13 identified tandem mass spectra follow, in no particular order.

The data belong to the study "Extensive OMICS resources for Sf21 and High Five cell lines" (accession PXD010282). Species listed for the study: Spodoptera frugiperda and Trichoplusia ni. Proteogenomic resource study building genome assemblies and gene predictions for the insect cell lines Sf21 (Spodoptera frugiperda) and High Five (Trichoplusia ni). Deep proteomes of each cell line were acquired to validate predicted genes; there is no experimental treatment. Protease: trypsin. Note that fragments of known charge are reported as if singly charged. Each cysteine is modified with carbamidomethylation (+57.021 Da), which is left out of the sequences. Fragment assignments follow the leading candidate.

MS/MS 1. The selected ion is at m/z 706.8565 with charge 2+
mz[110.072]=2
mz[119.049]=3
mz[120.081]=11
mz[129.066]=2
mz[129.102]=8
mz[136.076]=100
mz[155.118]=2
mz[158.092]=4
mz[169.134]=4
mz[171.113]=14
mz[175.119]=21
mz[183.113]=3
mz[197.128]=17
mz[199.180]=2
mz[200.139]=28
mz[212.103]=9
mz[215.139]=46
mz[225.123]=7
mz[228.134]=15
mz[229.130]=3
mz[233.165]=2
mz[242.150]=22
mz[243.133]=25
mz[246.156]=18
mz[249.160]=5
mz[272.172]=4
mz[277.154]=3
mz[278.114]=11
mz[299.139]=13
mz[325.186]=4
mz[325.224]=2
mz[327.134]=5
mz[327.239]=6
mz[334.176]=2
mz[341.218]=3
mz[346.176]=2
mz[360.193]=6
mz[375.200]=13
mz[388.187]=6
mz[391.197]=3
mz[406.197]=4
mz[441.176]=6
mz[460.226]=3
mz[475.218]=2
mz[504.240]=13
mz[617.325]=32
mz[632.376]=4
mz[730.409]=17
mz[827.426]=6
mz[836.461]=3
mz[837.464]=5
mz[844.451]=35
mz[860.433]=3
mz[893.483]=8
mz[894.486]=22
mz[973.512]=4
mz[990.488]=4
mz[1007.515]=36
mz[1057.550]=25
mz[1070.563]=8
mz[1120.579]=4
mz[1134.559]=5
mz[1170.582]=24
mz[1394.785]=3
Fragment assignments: 175.119: y(1) +R, 246.156: y(2) +A, 375.200: y(3) +E, 504.240: y(4) +E, 617.325: y(5) +L, 730.409: y(6) +I, 844.451: y(7) +N, 1007.515: y(8) +Y, 1170.582: y(9) +Y, 243.133: b(2) +EL, 406.197: b(3) +Y, 158.092: y(1)-NH3, 229.130: y(2)-NH3, 827.426: y(7)-NH3, 990.488: y(8)-NH3, 225.123: b(2)-H2O, 388.187: b(3)-H2O, 215.139: a(2), 200.139: int(NI-CO), 228.134: int(NI), 249.160: int(LY-CO), 277.154: int(LY), 278.114: int(YN), 299.139: int(YY-CO), 327.134: int(YY), 341.218: int(NIL), 391.197: int(YNI), 441.176: int(YYN), 136.076: immonium Y
Proposed sequence: ELYYNILEEAR
Confidence in the match: almost certain, 99%
Modified residues: none | Matched intensity: 69% | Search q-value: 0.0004 | Neutral mass: 1411.698 Da

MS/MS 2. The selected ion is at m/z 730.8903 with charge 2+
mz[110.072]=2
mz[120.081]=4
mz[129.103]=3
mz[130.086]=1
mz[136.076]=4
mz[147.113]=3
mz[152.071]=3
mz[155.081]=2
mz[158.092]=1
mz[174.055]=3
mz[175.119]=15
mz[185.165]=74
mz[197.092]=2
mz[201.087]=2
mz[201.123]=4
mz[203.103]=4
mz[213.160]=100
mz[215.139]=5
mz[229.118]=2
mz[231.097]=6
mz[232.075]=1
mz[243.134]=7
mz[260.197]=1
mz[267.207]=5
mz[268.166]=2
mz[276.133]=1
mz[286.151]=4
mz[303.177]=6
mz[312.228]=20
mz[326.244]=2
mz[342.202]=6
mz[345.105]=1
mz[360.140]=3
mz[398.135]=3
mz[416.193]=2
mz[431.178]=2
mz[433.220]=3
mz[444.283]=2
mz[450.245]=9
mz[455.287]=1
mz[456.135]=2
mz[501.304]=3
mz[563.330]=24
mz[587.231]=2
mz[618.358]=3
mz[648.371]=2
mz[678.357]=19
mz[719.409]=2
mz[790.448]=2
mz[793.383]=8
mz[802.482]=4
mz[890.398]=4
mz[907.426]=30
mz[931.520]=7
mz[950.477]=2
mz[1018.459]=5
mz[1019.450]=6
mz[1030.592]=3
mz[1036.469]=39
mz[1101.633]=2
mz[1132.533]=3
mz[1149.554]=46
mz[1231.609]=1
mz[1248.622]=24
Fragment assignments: 175.119: y(1) +R, 303.177: y(2) +Q, 450.245: y(3) +F, 563.330: y(4) +L, 678.357: y(5) +D, 793.383: y(6) +D, 907.426: y(7) +N, 1036.469: y(8) +E, 1149.554: y(9) +L, 1248.622: y(10) +V, 213.160: b(2) +VL, 312.228: b(3) +V, 158.092: y(1)-NH3, 286.151: y(2)-NH3, 433.220: y(3)-NH3, 890.398: y(7)-NH3, 1018.459: y(8)-H2O, 1019.450: y(8)-NH3, 1132.533: y(9)-NH3, 185.165: a(2), 201.123: int(DL-CO), 215.139: int(LE-CO), 229.118: int(DL), 243.134: int(LE), 276.133: int(FQ), 326.244: int(LVL), 342.202: int(VLE), 345.105: int(NDD), 455.287: int(LVLE), 120.081: immonium F
Proposed sequence: VLVLENDDLFQR
Confidence in the match: almost certain, 99%
Modified residues: none | Matched intensity: 84% | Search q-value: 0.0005 | From protein: Tubulin-specific chaperone C isoform X2 (LOC118265302, A0A9R0EH38) | Neutral mass: 1459.766 Da

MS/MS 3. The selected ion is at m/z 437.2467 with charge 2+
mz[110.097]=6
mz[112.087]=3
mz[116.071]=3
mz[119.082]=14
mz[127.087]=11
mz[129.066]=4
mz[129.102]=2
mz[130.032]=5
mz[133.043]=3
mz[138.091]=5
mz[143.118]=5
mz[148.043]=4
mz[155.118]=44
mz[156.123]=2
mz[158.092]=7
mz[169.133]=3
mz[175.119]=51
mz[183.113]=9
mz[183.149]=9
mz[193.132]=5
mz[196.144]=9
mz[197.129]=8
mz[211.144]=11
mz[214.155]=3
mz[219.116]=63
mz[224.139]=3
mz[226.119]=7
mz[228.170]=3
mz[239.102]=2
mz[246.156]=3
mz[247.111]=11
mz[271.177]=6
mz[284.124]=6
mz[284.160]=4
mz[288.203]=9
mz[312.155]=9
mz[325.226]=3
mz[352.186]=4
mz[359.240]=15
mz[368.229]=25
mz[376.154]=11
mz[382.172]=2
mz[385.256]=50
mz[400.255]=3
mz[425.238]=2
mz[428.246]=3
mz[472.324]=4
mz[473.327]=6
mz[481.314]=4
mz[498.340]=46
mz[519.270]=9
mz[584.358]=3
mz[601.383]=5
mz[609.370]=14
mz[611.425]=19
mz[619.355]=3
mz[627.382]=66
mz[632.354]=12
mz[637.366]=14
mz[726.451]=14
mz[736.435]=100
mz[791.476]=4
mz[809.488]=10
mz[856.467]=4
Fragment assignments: 175.119: y(1) +R, 288.203: y(2) +L, 385.256: y(3) +P, 498.340: y(4) +I, 611.425: y(5) +L, 726.451: y(6) +D, 376.154: b(3) +M(ox)DL, 158.092: y(1)-NH3, 271.177: y(2)-NH3, 368.229: y(3)-NH3, 481.314: y(4)-NH3, 312.155: b(3)-CH4SO, 425.238: b(4)-CH4SO, 112.087: immonium R-NH3
Proposed sequence: M(ox)DLIPLR
Confidence in the match: almost certain, 99%
Modified residues: oxidation on M1 | Matched intensity: 32% | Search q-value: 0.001 | From protein: Uncharacterized protein LOC113496400 (LOC113496400, A0A7E5VSS2) | Neutral mass: 872.479 Da

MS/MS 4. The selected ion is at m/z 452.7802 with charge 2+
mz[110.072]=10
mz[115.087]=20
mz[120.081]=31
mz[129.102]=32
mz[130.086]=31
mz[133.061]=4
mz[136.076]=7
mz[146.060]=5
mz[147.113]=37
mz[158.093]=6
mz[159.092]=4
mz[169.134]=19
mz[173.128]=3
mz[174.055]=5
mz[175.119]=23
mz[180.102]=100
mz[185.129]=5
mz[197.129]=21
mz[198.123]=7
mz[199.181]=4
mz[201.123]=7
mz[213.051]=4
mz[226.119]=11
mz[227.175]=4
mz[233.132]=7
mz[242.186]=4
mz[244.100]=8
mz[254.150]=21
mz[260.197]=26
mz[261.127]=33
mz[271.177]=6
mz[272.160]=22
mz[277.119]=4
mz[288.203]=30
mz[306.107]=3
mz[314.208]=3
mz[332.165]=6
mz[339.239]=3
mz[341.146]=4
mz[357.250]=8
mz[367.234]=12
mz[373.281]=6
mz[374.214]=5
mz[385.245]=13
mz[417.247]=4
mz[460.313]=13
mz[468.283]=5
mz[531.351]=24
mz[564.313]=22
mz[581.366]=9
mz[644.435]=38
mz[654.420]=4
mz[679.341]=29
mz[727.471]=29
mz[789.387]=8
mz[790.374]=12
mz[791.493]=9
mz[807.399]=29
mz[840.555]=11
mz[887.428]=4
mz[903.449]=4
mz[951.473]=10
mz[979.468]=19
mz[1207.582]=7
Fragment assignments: 147.113: y(1) +K, 260.197: y(2) +L, 373.281: y(3) +L, 460.313: y(4) +S, 531.351: y(5) +A, 644.435: y(6) +I, 261.127: b(2) +LM(ox), 374.214: b(3) +I, 129.102: y(1)-H2O, 130.086: y(1)-NH3, 242.186: y(2)-H2O, 314.208: y(6)-NH3²⁺, 727.471: y(7)-CH4SO, 197.129: b(2)-CH4SO, 468.283: b(5)-CH4SO, 581.366: b(6)-CH4SO, 233.132: a(2), 254.150: int(IAS-H2O), 272.160: int(IAS), 332.165: int(M(ox)IA), 385.245: int(IASL)
Proposed sequence: LM(ox)IASLLK
Confidence in the match: almost certain, 99%
Modified residues: oxidation on M2 | Matched intensity: 42% | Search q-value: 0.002 | Neutral mass: 903.546 Da

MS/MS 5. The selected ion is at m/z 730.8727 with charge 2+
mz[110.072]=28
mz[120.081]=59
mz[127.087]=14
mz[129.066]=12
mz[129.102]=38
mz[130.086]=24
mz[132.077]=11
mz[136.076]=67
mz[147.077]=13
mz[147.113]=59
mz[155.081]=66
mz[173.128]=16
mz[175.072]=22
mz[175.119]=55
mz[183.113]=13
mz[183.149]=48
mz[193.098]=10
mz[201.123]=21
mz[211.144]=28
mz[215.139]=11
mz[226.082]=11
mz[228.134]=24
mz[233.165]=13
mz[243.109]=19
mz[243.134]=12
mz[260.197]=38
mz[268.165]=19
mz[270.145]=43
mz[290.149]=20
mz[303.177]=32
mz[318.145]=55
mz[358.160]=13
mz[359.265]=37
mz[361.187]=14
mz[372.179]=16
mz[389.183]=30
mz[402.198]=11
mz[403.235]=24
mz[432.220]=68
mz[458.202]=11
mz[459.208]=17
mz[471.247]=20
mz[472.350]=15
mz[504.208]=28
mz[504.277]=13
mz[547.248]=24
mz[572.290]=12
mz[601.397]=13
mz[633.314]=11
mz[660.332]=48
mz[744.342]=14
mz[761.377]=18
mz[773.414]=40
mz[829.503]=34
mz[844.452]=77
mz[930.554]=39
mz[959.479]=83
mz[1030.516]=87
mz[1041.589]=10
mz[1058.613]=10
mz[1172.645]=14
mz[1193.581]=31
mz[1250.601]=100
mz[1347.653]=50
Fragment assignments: 175.119: y(1) +R, 303.177: y(3) +GA, 432.220: y(4) +E, 547.248: y(5) +D, 660.332: y(6) +L, 773.414: y(7) +L, 844.452: y(8) +A, 959.479: y(9) +D, 1030.516: y(10) +A, 1193.581: y(11) +Y, 1250.601: y(12) +G, 1347.653: y(13) +P, 211.144: b(2) +LP, 268.165: b(3) +G, 183.149: a(2), 127.087: int(PG-CO), 129.066: int(GA), 155.081: int(PG), 318.145: int(PGY), 358.160: int(LDE), 389.183: int(PGYA), 471.247: int(LLDE), 504.208: int(PGYAD), 136.076: immonium Y
Proposed sequence: LPGYADALLDEGAR
Confidence in the match: almost certain, 99%
Modified residues: none | Matched intensity: 57% | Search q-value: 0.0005 | Neutral mass: 1459.731 Da

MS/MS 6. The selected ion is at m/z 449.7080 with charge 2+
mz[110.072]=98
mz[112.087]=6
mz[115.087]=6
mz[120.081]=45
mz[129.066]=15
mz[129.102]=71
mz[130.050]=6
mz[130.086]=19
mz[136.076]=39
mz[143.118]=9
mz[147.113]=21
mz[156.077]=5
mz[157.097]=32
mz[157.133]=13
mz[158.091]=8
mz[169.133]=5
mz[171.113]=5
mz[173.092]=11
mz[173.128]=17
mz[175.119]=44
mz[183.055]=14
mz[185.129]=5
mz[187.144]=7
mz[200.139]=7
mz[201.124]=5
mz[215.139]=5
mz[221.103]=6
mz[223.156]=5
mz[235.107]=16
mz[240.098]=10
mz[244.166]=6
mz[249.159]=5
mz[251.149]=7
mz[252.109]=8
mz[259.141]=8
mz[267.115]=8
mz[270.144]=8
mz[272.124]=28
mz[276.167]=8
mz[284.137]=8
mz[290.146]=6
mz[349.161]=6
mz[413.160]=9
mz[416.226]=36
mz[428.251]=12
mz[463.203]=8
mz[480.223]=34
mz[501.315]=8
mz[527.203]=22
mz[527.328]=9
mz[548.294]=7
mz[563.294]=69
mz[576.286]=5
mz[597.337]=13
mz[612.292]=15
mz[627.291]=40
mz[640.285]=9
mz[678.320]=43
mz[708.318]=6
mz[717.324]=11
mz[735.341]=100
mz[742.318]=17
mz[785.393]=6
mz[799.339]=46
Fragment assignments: 175.119: y(1) +R, 276.167: y(2) +T, 480.223: y(4) +GM(ox), 627.291: y(5) +F, 742.318: y(6) +D, 799.339: y(7) +G, 157.097: b(2) +VG, 272.124: b(3) +D, 158.091: y(1)-NH3, 259.141: y(2)-NH3, 416.226: y(4)-CH4SO, 563.294: y(5)-CH4SO, 678.320: y(6)-CH4SO, 735.341: y(7)-CH4SO, 129.102: a(2), 112.087: immonium R-NH3, 120.081: immonium F
Proposed sequence: VGDFGM(ox)TR
Confidence in the match: almost certain, 99%
Modified residues: oxidation on M6 | Matched intensity: 54% | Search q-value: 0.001 | Neutral mass: 897.401 Da

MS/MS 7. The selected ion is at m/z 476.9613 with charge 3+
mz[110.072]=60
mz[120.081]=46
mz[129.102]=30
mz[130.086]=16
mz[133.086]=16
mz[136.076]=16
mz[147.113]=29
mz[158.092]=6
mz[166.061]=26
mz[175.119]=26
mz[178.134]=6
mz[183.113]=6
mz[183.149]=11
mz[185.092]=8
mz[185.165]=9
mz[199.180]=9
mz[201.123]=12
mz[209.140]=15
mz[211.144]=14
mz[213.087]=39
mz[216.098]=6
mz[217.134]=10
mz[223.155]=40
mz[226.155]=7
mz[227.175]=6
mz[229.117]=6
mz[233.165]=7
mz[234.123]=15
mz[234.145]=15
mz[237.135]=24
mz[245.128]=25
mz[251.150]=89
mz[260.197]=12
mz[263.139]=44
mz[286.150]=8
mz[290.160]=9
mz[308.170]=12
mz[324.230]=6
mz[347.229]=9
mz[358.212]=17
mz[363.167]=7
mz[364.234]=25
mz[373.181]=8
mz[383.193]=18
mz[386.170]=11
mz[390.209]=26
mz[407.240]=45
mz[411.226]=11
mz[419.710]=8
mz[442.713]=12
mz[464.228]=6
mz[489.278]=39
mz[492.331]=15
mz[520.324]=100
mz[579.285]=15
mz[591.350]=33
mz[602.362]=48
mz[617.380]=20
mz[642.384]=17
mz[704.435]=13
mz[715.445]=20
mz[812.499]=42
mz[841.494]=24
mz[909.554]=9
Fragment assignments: 175.119: y(1) +R, 390.209: y(3) +SQ, 489.278: y(4) +V, 602.362: y(5) +L, 715.445: y(6) +L, 812.499: y(7) +P, 909.554: y(8) +P, 237.135: b(2) +HV, 308.170: b(3) +A, 407.240: b(4) +V, 520.324: b(5) +L, 617.380: b(6) +P, 158.092: y(1)-NH3, 286.150: y(2)-NH3, 373.181: y(3)-NH3, 290.160: b(3)-H2O, 209.140: a(2), 492.331: a(5), 324.230: int(PLL), 110.072: immonium H
Proposed sequence: HVAVLPPLLVSQR
Confidence in the match: almost certain, 99%
Modified residues: none | Matched intensity: 40% | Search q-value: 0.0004 | Neutral mass: 1427.862 Da

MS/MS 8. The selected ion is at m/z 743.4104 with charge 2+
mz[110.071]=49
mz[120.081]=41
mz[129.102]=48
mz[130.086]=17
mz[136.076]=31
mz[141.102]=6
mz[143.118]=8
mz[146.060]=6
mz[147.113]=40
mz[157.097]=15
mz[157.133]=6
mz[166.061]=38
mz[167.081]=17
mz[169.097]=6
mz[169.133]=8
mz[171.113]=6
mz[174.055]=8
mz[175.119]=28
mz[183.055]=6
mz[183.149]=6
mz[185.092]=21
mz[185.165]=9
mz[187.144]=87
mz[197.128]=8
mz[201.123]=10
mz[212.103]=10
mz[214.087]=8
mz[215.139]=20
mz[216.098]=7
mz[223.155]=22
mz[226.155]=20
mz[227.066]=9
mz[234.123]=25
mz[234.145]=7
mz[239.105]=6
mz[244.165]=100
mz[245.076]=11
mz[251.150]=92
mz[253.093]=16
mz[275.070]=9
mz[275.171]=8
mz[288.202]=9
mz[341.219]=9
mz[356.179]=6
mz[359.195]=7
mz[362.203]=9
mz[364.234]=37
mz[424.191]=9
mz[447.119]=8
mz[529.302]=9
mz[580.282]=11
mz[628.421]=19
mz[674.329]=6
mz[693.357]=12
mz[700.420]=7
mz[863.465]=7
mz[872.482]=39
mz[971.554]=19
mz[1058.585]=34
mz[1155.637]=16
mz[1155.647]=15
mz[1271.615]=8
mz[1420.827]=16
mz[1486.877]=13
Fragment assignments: 147.113: y(1) +K, 244.165: y(2) +P, 359.195: y(3) +D, 529.302: y(5) +GI, 251.150: b(2) +IH, 364.234: b(3) +L, 674.329: b(5) +YM(ox), 129.102: y(1)-H2O, 130.086: y(1)-NH3, 226.155: y(2)-H2O, 1058.585: y(10)-CH4SO, 223.155: a(2), 341.219: int(LAVG), 424.191: int(LYM(ox)), 110.071: immonium H, 136.076: immonium Y
Proposed sequence: IHLYM(ox)LAVGIDPK
Confidence in the match: almost certain, 99%
Modified residues: oxidation on M5 | Matched intensity: 43% | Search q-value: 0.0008 | Neutral mass: 1484.806 Da

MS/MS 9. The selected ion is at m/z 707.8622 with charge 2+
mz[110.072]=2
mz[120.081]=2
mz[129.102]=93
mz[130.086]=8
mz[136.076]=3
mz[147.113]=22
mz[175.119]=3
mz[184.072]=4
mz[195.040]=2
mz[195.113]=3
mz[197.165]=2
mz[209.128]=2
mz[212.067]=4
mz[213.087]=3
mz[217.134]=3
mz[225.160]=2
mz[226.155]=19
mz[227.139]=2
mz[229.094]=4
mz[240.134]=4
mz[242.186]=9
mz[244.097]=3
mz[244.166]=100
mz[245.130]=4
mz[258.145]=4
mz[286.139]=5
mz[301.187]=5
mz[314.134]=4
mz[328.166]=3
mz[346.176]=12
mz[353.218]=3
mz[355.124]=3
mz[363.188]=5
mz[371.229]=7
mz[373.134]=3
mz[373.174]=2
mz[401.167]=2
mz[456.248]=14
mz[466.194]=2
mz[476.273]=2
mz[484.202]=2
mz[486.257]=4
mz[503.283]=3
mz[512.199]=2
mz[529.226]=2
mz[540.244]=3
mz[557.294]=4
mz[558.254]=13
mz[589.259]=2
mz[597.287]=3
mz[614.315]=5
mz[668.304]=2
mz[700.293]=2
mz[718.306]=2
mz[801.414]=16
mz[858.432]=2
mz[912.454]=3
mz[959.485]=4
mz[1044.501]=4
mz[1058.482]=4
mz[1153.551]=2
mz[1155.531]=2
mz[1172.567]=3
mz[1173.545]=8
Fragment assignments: 147.113: y(1) +K, 244.166: y(2) +P, 456.248: y(4) +PD, 557.294: y(5) +T, 801.414: y(7) +PF, 1044.501: y(9) +DQ, 1173.545: y(10) +E, 242.186: b(2) +LK, 371.229: b(3) +E, 486.257: b(4) +D, 614.315: b(5) +Q, 858.432: b(7) +PF, 959.485: b(8) +T, 129.102: y(1)-H2O, 130.086: y(1)-NH3, 226.155: y(2)-H2O, 227.139: y(2)-NH3, 912.454: y(8)-NH3, 1155.531: y(10)-H2O, 225.160: b(2)-NH3, 353.218: b(3)-H2O, 597.287: b(5)-NH3, 1153.551: b(10)-H2O, 213.087: int(PD), 217.134: int(PF-CO), 240.134: int(KE-H2O), 245.130: int(PF), 258.145: int(KE), 314.134: int(TPD), 328.166: int(PFT-H2O), 346.176: int(PFT), 355.124: int(EDQ-H2O), 373.134: int(EDQ), 373.174: int(KED), 558.254: int(PFTPD), 120.081: immonium F
Proposed sequence: LKEDQPFTPDPK
Confidence in the match: almost certain, 99%
Modified residues: none | Matched intensity: 82% | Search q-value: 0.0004 | Neutral mass: 1413.710 Da

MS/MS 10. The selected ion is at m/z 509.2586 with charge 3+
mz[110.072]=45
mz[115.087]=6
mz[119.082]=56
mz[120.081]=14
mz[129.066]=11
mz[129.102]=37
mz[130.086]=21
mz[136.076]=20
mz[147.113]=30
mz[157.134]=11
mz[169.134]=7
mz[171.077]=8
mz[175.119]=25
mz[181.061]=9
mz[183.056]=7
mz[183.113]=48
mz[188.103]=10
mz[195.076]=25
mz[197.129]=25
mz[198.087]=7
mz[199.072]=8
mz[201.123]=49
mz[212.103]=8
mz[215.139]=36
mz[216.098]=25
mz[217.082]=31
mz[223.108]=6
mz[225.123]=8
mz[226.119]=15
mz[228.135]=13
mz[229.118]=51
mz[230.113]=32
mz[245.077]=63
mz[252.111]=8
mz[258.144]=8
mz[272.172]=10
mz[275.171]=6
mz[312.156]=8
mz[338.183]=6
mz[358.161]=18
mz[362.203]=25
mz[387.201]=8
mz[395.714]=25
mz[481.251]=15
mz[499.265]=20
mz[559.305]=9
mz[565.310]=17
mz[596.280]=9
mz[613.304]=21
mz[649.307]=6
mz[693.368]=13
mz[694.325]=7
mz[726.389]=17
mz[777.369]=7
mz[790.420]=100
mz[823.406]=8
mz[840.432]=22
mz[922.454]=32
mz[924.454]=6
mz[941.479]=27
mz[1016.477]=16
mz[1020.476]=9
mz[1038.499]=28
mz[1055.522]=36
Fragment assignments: 147.113: y(1) +K, 275.171: y(2) +Q, 362.203: y(3) +S, 499.265: y(4) +H, 613.304: y(5) +N, 726.389: y(6) +L, 840.432: y(7) +N, 941.479: y(8) +T, 1055.522: y(9) +N, 229.118: b(2) +LD, 358.161: b(3) +E, 129.102: y(1)-H2O, 130.086: y(1)-NH3, 258.144: y(2)-NH3, 481.251: y(4)-H2O, 596.280: y(5)-NH3, 823.406: y(7)-NH3, 924.454: y(8)-NH3, 1038.499: y(9)-NH3, 201.123: a(2), 110.072: immonium H
Proposed sequence: LDEINTNLNHSQK
Confidence in the match: almost certain, 99%
Modified residues: none | Matched intensity: 38% | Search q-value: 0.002 | Neutral mass: 1524.754 Da

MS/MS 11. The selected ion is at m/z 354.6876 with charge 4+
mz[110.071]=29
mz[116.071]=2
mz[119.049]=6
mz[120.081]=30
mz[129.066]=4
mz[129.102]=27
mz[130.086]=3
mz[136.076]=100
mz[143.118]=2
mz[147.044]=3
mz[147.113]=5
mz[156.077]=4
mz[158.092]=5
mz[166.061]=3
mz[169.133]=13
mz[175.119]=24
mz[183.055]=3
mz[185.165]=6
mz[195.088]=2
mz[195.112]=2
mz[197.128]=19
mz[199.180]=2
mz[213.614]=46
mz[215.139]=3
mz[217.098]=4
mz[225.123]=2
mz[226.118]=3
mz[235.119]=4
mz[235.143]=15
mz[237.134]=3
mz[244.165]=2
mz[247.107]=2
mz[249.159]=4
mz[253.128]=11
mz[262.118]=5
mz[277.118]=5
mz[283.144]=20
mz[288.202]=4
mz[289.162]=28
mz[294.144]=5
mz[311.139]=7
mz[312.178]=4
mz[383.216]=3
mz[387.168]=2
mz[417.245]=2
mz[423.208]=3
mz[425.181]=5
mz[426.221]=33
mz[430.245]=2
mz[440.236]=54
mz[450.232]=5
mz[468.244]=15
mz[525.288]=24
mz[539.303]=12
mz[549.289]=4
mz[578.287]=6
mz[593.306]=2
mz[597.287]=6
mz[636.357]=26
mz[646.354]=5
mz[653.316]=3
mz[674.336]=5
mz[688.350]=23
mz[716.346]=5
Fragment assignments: 175.119: y(1) +R, 289.162: y(3) +GG, 426.221: y(4) +H, 213.614: y(4)²⁺, 525.288: y(5) +V, 688.350: y(6) +Y, 158.092: y(1)-NH3, 225.123: b(2)-H2O, 468.244: b(4)-H2O, 235.119: b(4)-NH3²⁺, 597.287: b(5)-H2O, 215.139: a(2), 195.088: int(HG), 237.134: int(VH), 110.071: immonium H, 136.076: immonium Y
Proposed sequence: EIKDELYVHGGR
Confidence in the match: highly likely, 90%
Modified residues: none | Matched intensity: 48% | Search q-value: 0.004 | Neutral mass: 1414.721 Da

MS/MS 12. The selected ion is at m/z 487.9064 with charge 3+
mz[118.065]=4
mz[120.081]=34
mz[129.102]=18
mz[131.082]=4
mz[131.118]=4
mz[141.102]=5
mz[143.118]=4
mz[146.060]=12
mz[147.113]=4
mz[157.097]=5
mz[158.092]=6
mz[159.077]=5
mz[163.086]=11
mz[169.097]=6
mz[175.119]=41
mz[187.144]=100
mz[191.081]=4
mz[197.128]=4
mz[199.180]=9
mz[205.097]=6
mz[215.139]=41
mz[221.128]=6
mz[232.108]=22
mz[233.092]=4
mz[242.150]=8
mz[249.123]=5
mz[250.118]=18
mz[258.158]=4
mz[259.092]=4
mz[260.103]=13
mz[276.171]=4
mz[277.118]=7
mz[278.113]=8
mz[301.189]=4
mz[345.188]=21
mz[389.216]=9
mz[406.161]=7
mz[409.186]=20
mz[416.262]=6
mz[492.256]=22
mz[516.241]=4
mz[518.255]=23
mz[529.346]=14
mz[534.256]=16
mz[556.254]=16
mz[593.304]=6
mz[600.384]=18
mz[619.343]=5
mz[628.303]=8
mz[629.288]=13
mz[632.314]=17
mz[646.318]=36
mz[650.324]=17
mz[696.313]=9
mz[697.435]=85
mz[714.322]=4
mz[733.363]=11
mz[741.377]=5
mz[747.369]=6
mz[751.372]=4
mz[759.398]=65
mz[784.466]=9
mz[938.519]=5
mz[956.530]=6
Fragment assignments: 175.119: y(1) +R, 409.186: y(3) +SM(ox), 205.097: y(3)²⁺, 556.254: y(4) +F, 714.322: y(6) +GT, 276.171: b(2) +KF, 534.256: b(4) +EE, 158.092: y(1)-NH3, 345.188: y(3)-CH4SO, 492.256: y(4)-CH4SO, 593.304: y(5)-CH4SO, 650.324: y(6)-CH4SO, 696.313: y(6)-H2O, 751.372: y(7)-CH4SO, 258.158: b(2)-H2O, 516.241: b(4)-H2O, 518.255: b(9)-H2O²⁺, 406.161: int(FEE), 120.081: immonium F
Proposed sequence: KFEEITGTFSM(ox)R
Confidence in the match: almost certain, 99%
Modified residues: oxidation on M11 | Matched intensity: 29% | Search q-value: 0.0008 | Neutral mass: 1460.697 Da

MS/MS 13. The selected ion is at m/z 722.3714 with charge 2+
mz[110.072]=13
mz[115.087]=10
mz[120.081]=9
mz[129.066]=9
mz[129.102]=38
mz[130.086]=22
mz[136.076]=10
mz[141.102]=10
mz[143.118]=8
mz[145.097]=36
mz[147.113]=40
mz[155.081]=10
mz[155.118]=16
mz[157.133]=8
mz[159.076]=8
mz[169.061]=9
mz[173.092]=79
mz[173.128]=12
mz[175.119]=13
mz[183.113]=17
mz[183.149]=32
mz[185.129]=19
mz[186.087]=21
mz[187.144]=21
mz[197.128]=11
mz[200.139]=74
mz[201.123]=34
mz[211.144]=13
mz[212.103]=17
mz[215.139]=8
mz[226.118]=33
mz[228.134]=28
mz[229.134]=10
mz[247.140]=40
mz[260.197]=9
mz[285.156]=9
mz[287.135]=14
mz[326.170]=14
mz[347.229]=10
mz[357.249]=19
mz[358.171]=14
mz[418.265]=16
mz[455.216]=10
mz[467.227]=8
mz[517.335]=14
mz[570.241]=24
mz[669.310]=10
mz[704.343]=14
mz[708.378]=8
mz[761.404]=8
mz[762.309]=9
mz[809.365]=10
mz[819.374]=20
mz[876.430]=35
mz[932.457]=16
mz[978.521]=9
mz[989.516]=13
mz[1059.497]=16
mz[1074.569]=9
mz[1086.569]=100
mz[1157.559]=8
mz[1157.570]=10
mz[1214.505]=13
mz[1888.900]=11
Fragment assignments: 147.113: y(1) +K, 260.197: y(2) +I, 347.229: y(3) +S, 418.265: y(4) +A, 517.335: y(5) +V, 761.404: y(7) +ED, 876.430: y(8) +D, 989.516: y(9) +I, 1086.569: y(10) +P, 173.092: b(2) +AT, 358.171: b(4) +GQ, 129.102: y(1)-H2O, 130.086: y(1)-NH3, 155.081: b(2)-H2O, 212.103: b(3)-H2O, 145.097: a(2), 287.135: int(TGQ), 326.170: int(PID), 455.216: int(PIDE), 570.241: int(PIDED), 669.310: int(PIDEDV)
Proposed sequence: ATGQPIDEDVASIK
Confidence in the match: almost certain, 99%
Modified residues: none | Matched intensity: 44% | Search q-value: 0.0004 | Neutral mass: 1442.728 Da